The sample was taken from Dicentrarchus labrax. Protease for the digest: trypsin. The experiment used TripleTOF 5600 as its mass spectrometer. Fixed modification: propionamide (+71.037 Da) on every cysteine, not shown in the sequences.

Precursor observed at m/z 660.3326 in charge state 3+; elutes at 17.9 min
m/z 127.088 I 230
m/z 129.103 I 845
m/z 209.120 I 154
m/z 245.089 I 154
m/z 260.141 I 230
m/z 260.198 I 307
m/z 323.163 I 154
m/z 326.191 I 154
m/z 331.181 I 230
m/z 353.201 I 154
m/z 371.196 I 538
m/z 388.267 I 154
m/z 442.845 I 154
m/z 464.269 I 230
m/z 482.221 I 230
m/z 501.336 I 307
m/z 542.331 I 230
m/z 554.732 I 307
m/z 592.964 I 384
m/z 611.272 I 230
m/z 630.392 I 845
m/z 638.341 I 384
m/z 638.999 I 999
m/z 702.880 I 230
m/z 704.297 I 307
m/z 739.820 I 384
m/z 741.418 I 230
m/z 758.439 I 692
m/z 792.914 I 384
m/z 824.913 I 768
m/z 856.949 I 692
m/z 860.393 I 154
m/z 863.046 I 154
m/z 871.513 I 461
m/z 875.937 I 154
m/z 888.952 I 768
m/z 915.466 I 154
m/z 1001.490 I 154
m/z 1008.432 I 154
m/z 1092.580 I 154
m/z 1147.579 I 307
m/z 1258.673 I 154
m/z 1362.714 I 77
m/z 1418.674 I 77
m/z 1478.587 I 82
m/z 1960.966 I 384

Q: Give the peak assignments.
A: y1-H2O at 129.103 | internal-MK at 260.141 | y2 at 260.198 | b3 at 331.181 | y4 at 501.336 | b9++ at 554.732 | b10++ at 611.272 | y5 at 630.392 | y10++ at 638.341 | precursor-CH4SO+++ at 638.999 | y11++ at 702.880 | b6 at 704.297 | b12++ at 739.820 | y6-NH3 at 741.418 | y6 at 758.439 | y13++ at 824.913 | y14-CH4SO++ at 856.949 | b14++ at 860.393 | y7 at 871.513 | y14++ at 888.952 | y10-NH3 at 1258.673

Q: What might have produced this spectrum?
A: AMKDEEKM(+15.99)ELQEIQLK
Assignment confidence: near certain, 99%

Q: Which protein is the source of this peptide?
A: Tropomyosin alpha-1 chain (tpma, A0A8C4IJ64), residues 193 to 208; number of other genes with the same peptide: 1.

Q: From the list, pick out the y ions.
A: y2, y4, y5, y6, y7, y10, y11, y13 and y14.

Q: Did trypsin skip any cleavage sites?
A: 2 altogether: after K3 and K7.

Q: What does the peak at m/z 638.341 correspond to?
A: The ion y10++ gives the peak at m/z 638.341; it corresponds to the last 10 residues (KMELQEIQLK), charge 2+.